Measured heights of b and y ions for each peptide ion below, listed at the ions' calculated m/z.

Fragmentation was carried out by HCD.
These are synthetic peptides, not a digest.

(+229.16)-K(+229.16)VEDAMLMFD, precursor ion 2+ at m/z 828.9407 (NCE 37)
(281.113 12) = y2
(501.305 68) = b5(2+)
(566.825 100) = b6(2+)
(587.428 5) = b1
(623.367 43) = b7(2+)
(686.497 2) = b2
(688.888 4) = b8(2+)
(815.539 2) = b3
(930.566 12) = b4
(1001.603 10) = b5
(1132.644 13) = b6
(1245.728 6) = b7

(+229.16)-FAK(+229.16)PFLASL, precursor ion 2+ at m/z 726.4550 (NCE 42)
(132.102 7) = y1
(219.134 17) = y2
(290.171 1) = y3
(377.239 47) = b1
(448.276 44) = b2
(451.797 8) = b4(2+)
(525.331 100) = b5(2+)
(581.873 49) = b6(2+)
(617.392 23) = b7(2+)
(660.908 7) = b8(2+)
(805.534 12) = b3
(1004.634 7) = y7
(1049.655 4) = b5
(1075.671 4) = y8
(1162.739 2) = b6

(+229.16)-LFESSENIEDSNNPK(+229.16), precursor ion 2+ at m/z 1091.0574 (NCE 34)
(343.254 34) = b1
(376.276 11) = y1
(473.328 100) = y2
(490.323 19) = b2
(587.371 12) = y3
(619.365 27) = b3
(701.414 5) = y4
(706.397 10) = b4
(788.446 40) = y5
(793.429 10) = b5
(903.473 13) = y6
(922.472 15) = b6
(1032.516 13) = y7
(1036.515 23) = b7
(1145.600 5) = y8
(1149.599 15) = b8
(1259.643 8) = y9
(1278.641 9) = b9
(1388.686 5) = y10
(1393.668 25) = b10
(1475.718 3) = y11
(1480.700 3) = b11
(1562.750 7) = y12
(1594.743 6) = b12
(1691.792 4) = y13
(1708.786 7) = b13
(1838.861 2) = y14

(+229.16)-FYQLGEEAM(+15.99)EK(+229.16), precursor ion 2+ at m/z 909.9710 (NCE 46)
(376.276 26) = y1
(377.239 100) = b1
(505.318 13) = y2
(540.302 51) = b2
(668.361 45) = b3
(781.445 9) = b4
(838.466 9) = b5
(967.509 8) = b6
(1096.551 4) = b7
(1167.588 1) = b8

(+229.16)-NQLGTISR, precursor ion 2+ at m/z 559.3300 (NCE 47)
(175.119 100) = y1
(262.151 18) = y2
(344.213 54) = b1
(375.235 9) = y3
(472.272 83) = b2
(476.283 5) = y4
(533.304 20) = y5
(585.356 23) = b3
(642.377 54) = b4
(646.388 12) = y6
(743.425 40) = b5
(774.447 8) = y7